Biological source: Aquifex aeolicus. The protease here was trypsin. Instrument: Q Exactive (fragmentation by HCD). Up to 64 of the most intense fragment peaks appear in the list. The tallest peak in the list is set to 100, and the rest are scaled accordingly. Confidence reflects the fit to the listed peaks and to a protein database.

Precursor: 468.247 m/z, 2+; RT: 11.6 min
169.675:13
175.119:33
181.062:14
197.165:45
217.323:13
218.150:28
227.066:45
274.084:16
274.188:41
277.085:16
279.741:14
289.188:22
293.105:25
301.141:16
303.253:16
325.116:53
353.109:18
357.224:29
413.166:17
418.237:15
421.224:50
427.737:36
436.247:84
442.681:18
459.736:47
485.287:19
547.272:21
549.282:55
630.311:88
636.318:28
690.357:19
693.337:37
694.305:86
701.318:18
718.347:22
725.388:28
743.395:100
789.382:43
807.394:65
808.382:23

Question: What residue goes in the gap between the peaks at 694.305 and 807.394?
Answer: The match is leucine or isoleucine (L/I): gap 113.089, residue mass 113.084.

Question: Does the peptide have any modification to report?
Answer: Yes. Mods: oxidation on M3.

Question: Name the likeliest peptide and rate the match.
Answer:
1) KIM[+15.9949]EEAAK (99%)

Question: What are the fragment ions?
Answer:
743.395 → y7-CH4SO
630.311 → y6-CH4SO
694.305 → y6
436.247 → precursor-CH4SO^2
807.394 → y7
459.736 → precursor-NH3^2
789.382 → b7
725.388 → b7-CH4SO
218.150 → y2
718.347 → b6
289.188 → y3
547.272 → y5
701.318 → b6-NH3

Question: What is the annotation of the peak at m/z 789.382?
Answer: m/z 789.382 = b7; the first 7 residues (KIMEEAA), charge 1+.